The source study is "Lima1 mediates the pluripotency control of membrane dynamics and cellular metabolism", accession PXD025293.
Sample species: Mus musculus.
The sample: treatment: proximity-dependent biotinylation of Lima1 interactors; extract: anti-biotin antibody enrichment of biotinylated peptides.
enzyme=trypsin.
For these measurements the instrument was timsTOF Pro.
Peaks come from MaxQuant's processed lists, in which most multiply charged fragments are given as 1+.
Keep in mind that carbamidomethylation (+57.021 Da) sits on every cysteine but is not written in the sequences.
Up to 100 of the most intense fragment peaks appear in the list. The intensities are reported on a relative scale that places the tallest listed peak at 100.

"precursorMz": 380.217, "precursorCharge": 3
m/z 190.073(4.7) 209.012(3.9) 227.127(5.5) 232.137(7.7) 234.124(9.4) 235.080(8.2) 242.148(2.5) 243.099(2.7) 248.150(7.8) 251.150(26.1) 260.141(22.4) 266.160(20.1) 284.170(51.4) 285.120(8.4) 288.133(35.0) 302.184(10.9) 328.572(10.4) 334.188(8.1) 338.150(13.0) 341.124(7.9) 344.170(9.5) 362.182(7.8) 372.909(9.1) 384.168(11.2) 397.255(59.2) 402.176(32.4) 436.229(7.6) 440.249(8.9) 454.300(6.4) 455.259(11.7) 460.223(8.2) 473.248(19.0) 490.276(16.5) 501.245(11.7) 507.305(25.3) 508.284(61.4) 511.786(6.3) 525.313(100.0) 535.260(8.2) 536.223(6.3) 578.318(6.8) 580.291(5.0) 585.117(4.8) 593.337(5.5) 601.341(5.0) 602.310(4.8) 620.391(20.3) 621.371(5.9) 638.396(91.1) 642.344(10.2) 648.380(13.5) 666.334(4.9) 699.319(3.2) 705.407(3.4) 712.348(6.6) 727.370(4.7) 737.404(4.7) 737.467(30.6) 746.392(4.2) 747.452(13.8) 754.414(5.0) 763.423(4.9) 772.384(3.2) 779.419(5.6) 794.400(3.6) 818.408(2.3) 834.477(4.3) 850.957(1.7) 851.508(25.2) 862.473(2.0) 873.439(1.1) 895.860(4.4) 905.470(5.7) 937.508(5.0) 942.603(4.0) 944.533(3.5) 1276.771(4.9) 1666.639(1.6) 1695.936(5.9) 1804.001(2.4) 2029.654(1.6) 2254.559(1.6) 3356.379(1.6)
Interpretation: TWNVLQIHK
Estimated probability: 0.99
Modifications: none; Formula: C53H83N15O13; Calculated monoisotopic mass: 1137.6295 Da; Backbone bonds with an ion: 6 of 8
Fragment ions: [(525.313, "y4"), (638.396, "y5"), (508.284, "y4-NH3"), (397.255, "y3"), (284.170, "y2"), (288.133, "b2"), (402.176, "b3"), (737.467, "y6"), (251.150, "int. IH"), (507.305, "y4-H2O"), (851.508, "y7"), (260.141, "a2"), (266.160, "y2-H2O"), (473.248, "a4"), (455.259, "int. NVLQ"), (501.245, "b4"), (384.168, "b3-H2O"), (454.300, "int. VLQI"), (621.371, "y5-NH3"), (834.477, "y7-NH3"), (242.148, "int. LQ")]